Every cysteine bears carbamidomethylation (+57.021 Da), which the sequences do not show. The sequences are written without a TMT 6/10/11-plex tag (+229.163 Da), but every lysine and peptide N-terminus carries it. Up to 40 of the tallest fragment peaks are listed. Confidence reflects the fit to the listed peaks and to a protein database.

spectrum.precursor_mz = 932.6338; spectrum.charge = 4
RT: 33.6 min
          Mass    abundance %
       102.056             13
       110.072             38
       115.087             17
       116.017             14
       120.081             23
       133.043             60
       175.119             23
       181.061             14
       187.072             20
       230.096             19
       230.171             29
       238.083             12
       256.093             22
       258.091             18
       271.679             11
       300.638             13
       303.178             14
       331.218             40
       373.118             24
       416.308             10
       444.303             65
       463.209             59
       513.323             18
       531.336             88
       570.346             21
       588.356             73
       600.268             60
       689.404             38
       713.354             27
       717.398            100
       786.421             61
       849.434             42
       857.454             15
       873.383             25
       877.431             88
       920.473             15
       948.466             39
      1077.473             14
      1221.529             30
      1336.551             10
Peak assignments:
ion	m/z
y_1 +R	175.119
y_2 +Q	303.178
y_3 +C	463.209
y_4 +H	600.268
y_4^2	300.638
y_5 +L	713.354
y_6 +C	873.383
y_8 +GF	1077.473
y_10 +GS	1221.529
y_11 +D	1336.551
b_1 +T	331.218
b_2 +L	444.303
b_3 +S	531.336
b_4 +G	588.356
b_5 +E	717.398
b_6 +C	877.431
b_7 +A	948.466
b_3-H2O	513.323
b_4-H2O	570.346
a_2	416.308
a_5	689.404
a_6	849.434
a_7	920.473
GE internal	187.072
PC-CO internal	230.096
PC internal	258.091
PCD internal	373.118
imm(E)	102.056
imm(H)	110.072
imm(F)	120.081
imm(C(cam))	133.043
intact tag	230.171
Best hit: TLSGECAPCDCNGNSHECLDGSGFCLHCQR [confident, 99%]
PTMs: only the fixed ones; Share of listed intensity explained: 87%; Protein: Laminin subunit alpha-4 (Lama4, P97927); Location: 74-103; Neutral mass: 3726.506 Da

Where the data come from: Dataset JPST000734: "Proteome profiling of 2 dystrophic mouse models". The sample analysed here came from Mus musculus. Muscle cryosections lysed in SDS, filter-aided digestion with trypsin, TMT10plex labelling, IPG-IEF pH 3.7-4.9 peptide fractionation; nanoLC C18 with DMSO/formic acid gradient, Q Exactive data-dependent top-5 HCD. Sample conditions: strain: C57BL/6 background; material: tibialis anterior muscle; health: mixed: healthy and Duchenne muscular dystrophy models; time: 80 weeks of age; multiplexed genotypes: wild type, mdx, mdx52 (3 mice each); fraction: IEF fraction 60. Digestion: trypsin. Instrument: Q Exactive, HCD.